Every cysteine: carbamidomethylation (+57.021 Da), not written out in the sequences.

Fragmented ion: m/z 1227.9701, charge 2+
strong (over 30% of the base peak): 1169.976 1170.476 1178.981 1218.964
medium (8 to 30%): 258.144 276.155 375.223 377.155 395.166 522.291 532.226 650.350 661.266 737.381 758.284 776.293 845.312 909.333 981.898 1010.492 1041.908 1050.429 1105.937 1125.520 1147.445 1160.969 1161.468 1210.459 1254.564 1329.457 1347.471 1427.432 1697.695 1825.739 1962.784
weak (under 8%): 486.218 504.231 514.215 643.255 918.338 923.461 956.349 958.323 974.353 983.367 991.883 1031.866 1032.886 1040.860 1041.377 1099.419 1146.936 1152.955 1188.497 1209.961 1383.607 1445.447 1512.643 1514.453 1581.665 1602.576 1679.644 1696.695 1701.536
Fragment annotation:
mz,ion
258.144,y2-H2O
276.155,y2
375.223,y3
377.155,b3-H2O
395.166,b3
504.231,a4
514.215,b4-H2O
522.291,y4
532.226,b4
643.255,b5-H2O
650.350,y5
661.266,b5
737.381,y6
758.284,b6-H2O
776.293,b6
845.312,b7-H3PO4
918.338,b15-H3PO4++
923.461,y7
958.323,b15-H2O++
974.353,b8-H3PO4
981.898,y16-H3PO4++
1010.492,y8
1040.860,b16++
1041.377,b16++ isotope
1050.429,y17-H3PO4++
1099.419,y17++
1105.937,b18-H3PO4++
1125.520,y9
1178.981,parent-H3PO4++
1218.964,parent-H2O++
1254.564,y10
1347.471,b11-H3PO4
1383.607,y11
1427.432,b11-H2O
1445.447,b11
1512.643,y12
1581.665,y13-H3PO4
1679.644,y13
1696.695,y14-H3PO4
1697.695,y14-H3PO4 isotope
1701.536,b13-NH3
1825.739,y15-H3PO4
1962.784,y16-H3PO4
Likeliest peptide: EQHHEDS[Phospho]EEEDSWSQFVEK
Certainty: 0.99
Error: -1.2 ppm; Intensity explained: 64%; Order not fixed by the main ion series: E1-Q2, E18-K19

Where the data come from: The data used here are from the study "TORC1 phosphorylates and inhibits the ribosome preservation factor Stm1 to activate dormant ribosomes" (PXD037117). Species listed for the study: Saccharomyces cerevisiae and Homo sapiens. Recorded for this sample: extract: phosphopeptides (Fe(III)-IMAC enrichment). Instrument of acquisition: Orbitrap Fusion Lumos.